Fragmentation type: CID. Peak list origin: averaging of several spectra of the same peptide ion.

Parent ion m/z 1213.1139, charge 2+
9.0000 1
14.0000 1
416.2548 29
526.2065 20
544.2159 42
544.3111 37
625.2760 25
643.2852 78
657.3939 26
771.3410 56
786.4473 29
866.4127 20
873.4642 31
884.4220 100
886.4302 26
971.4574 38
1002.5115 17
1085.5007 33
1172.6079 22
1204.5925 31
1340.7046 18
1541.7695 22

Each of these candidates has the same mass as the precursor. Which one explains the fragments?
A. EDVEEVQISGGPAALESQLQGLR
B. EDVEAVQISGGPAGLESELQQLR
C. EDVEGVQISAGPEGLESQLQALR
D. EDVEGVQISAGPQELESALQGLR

Option B, EDVEAVQISGGPAGLESELQQLR. Per candidate, the matched b and y ions number 0 for A, 14 for B, 2 for C and 4 for D.

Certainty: firm
Ions assigned:
mz,ion
416.2548,y3
544.3111,y4
657.3939,y5
873.4642,y7
1002.5115,y8
1172.6079,y10
1340.7046,y12
1541.7695,y15
544.2159,b5
643.2852,b6
771.3410,b7
884.4220,b8
971.4574,b9
1085.5007,b11
526.2065,b5-H2O
625.2760,b6-H2O
866.4127,b8-H2O
1204.5925,precursor-NH3++